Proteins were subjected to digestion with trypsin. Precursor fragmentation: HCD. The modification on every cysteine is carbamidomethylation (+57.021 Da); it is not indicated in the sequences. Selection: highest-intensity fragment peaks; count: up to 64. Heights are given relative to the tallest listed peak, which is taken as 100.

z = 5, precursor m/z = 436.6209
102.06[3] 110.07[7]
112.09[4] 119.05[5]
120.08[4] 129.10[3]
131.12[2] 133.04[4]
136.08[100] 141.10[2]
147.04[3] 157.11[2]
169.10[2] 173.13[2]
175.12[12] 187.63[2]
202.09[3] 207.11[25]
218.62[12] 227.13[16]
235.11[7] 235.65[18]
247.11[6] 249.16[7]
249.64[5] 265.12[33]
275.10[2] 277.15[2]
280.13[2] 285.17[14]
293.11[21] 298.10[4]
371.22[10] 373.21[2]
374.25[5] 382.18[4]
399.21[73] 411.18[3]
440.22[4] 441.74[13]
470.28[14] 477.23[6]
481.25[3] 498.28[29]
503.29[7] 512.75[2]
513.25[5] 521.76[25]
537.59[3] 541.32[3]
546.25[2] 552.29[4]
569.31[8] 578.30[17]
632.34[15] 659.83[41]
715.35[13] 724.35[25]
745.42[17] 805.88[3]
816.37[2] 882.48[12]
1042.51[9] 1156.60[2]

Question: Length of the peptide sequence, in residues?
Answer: Residues: 17.

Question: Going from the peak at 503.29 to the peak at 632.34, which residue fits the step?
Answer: For a gap of 129.05, the match is glutamate (E), with residue mass 129.04.

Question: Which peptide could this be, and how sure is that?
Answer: RQNVAYEYLCHLEEAKR
Match confidence: 0.99

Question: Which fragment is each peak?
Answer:
102.06  immonium E
110.07  immonium H
112.09  immonium R-NH3
133.04  immonium C(cam)
136.08  immonium Y
157.11  y1-H2O
175.12  y1
187.63  y3^2
207.11  internal-AY-CO
235.11  internal-AY
249.16  internal-YL-CO
249.64  b4^2
265.12  internal-YE-CO
275.10  internal-YE-H2O
277.15  internal-YL
285.17  b2
293.11  internal-YE
298.10  internal-CH
371.22  a3
373.21  y6^2
374.25  y3
382.18  b3-NH3
399.21  b3
411.18  internal-LCH
440.22  y10^3
441.74  y7^2
470.28  a4
481.25  b4-NH3
498.28  b4
503.29  y4
513.25  y8-NH3^2
521.76  y8^2
537.59  y12^3
541.32  a5
552.29  b5-NH3
569.31  b5
578.30  y9^2
632.34  y5
659.83  y10^2
715.35  b6-NH3
724.35  y11^2
745.42  y6
805.88  y12^2
882.48  y7
1042.51  y8

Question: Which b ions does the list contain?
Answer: b2, b3, b4 and b5.

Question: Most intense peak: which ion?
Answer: The identity of the m/z 136.08 peak is immonium Y: the immonium ion of tyrosine.